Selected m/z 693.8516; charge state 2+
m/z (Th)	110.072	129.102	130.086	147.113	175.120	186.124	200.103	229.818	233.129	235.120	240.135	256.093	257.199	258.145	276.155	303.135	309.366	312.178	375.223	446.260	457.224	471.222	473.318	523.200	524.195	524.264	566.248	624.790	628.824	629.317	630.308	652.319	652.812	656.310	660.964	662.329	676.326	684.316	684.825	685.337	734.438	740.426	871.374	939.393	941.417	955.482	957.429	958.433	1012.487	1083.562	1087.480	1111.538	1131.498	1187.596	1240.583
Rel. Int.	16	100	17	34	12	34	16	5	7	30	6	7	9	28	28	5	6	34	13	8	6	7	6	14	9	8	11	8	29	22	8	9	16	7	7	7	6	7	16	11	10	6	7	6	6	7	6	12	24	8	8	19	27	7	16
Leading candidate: AQEENRNVAVEK
Match confidence: probable
Lower-ranked matches: none close
PTMs: none; Elemental formula: C56H95N19O22; Monoisotopic mass: 1385.6899 Da; Error: -0.9 ppm; Share of listed intensity explained: 41%; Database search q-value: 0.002; Protein match: Stromal interaction molecule 2 (STIM2, Q9P246); Residues: 272-283; Neutral mass: 1385.689 Da; Residues the ladder does not order: A1-Q2, E3-V8
Peak labels: 129.102 is y1-H2O, 147.113 is y1, 276.155 is y2, 258.145 is y2-H2O, 1012.487 is b9, 1111.538 is b10, 130.086 is y1-NH3, 200.103 is b2, 1240.583 is b11, 375.223 is y3, 685.337 is p-NH3++, 446.260 is y4, 1187.596 is y10, 471.222 is b8++

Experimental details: Species listed for the study: Homo sapiens and Mus musculus. The peptides come from proteins digested with trypsin. MS/MS acquired on Q Exactive.